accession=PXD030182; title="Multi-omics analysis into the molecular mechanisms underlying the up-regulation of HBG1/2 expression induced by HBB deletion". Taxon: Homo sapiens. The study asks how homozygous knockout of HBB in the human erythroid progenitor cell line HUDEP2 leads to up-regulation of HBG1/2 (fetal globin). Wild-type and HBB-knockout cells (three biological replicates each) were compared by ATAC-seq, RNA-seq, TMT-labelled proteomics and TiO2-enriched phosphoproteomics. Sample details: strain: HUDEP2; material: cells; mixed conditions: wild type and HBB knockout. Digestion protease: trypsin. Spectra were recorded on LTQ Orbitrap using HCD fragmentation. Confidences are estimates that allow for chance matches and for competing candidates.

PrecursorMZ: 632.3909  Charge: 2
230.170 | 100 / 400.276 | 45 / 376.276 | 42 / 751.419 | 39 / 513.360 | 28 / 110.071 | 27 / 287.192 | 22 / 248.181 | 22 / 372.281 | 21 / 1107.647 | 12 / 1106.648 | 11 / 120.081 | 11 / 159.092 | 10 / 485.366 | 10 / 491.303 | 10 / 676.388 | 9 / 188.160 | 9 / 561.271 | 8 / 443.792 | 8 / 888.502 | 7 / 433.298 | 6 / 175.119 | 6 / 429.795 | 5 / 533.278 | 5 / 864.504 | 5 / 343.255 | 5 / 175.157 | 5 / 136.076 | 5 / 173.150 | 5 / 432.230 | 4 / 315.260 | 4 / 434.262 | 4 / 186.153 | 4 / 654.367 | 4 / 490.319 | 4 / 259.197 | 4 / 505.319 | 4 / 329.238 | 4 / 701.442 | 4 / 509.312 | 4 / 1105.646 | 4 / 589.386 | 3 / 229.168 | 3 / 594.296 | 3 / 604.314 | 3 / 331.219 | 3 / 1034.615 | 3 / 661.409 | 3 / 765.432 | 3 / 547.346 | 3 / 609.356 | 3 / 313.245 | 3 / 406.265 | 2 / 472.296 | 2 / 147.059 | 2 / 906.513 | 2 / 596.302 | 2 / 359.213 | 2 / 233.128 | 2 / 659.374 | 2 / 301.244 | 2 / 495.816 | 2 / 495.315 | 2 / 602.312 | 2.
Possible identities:
  (tmt)-GLLPYDK(tmt) (prob. 99%)
Molecular formula: C54[13C]8H100N10[15N]2O15; Precursor mass error: +2.6 ppm; Matched intensity: 56%; Backbone bonds with an ion: 6 of 6; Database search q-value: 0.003; Protein: Mediator of RNA polymerase II transcription subunit 23 (MED23, Q9ULK4); Protein positions: 254-260
Explained peaks: y_1 (376.276) | y_2 (491.303) | y_3 (654.367) | y_4 (751.419) | y_5 (864.504) | b_1 (287.192) | b_2 (400.276) | b_3 (513.360) | b_6 (888.502) | a_1 (259.197) | a_2 (372.281) | a_3 (485.366) | imm(Y) (136.076) | whole tag (230.170)